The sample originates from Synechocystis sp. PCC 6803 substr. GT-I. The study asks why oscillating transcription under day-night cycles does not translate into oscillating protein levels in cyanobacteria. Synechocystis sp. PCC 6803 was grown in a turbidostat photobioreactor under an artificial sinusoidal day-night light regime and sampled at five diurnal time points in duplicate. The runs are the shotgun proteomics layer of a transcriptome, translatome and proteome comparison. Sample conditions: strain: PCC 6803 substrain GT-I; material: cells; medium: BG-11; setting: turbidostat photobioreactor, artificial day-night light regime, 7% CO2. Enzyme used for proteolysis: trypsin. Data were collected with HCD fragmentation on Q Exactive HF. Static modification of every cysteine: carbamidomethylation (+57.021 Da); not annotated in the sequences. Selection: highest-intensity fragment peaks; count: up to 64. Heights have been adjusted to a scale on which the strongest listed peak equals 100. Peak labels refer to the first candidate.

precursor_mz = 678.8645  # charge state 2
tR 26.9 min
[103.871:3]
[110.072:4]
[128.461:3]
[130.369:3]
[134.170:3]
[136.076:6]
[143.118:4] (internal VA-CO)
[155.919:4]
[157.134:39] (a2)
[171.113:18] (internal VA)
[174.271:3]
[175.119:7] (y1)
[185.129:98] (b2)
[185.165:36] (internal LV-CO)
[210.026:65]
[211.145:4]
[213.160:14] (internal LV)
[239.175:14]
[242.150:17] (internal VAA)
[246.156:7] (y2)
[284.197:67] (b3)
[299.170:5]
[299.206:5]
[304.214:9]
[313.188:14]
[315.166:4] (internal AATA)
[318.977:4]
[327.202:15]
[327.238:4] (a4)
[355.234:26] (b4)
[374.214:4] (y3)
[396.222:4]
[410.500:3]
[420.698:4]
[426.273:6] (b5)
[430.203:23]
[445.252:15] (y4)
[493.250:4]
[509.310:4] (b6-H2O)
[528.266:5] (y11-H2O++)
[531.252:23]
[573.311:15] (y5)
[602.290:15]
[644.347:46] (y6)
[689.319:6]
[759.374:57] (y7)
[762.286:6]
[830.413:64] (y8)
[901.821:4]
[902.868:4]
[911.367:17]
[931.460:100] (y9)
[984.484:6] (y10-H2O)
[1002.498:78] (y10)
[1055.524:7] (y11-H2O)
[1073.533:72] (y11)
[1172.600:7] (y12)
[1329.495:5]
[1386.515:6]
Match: ALVAATADAQAQAR - near certain, 99%
Calculated mass: 1355.7157 Da
Intensity explained: 74%
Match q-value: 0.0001
From protein: Slr0431 protein (slr0431, Q55113)
Protein positions: 174-187
Protein's organism: Synechocystis sp.
Precursor neutral mass: 1355.714 Da
Residues the ladder does not order: A1-L2